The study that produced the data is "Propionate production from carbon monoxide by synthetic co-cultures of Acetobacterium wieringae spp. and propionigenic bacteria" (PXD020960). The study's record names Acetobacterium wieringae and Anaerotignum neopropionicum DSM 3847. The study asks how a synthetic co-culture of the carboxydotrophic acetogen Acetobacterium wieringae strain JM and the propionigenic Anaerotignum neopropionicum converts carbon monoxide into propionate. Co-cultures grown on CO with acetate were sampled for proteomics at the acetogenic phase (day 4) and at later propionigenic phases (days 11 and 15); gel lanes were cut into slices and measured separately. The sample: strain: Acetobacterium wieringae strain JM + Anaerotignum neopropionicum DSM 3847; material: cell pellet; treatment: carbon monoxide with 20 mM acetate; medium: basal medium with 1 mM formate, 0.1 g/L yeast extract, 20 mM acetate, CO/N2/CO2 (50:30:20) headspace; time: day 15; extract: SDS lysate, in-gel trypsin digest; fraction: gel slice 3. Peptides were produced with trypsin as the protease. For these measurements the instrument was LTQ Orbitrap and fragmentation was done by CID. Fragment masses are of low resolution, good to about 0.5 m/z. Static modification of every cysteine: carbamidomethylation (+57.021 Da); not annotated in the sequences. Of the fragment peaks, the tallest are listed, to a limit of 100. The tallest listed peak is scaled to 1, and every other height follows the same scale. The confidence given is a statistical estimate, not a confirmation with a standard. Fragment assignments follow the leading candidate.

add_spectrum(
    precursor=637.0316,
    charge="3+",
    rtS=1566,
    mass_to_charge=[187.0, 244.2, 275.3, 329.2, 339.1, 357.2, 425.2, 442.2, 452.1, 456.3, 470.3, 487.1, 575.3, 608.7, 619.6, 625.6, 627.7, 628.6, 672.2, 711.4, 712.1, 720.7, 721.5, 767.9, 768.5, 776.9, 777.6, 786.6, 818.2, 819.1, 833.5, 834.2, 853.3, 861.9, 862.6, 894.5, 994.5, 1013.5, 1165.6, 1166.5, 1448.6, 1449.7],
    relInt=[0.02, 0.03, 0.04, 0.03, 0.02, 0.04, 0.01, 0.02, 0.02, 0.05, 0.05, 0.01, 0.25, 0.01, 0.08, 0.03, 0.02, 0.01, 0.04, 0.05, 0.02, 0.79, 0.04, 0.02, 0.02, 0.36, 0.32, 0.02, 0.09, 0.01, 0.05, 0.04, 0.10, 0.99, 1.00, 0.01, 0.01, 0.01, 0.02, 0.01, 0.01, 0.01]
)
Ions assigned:
m/z 275.3: y2 +KK
m/z 672.2: y12(2+)
m/z 720.7: y13(2+) +P
m/z 776.9: y14(2+) +I
m/z 833.5: y15(2+) +I
m/z 861.9: y16(2+) +G
m/z 575.3: y16(3+)
m/z 244.2: b3 +SVG
m/z 357.2: b4 +I
m/z 470.3: b5 +I
m/z 818.2: b16(2+)
m/z 711.4: y13-18(2+)
m/z 853.3: y16-18(2+)
m/z 329.2: a4
ID: SVGIIPHTGTQTTLLDKK, very likely
Mods: none
Chemical formula: C84H145N23O27
Monoisotopic mass: 1908.0680 Da
Error: +2.6 ppm
Protein match: Riboflavin synthase (ribE, A0A136WC86)
Taxon: Anaerotignum neopropionicum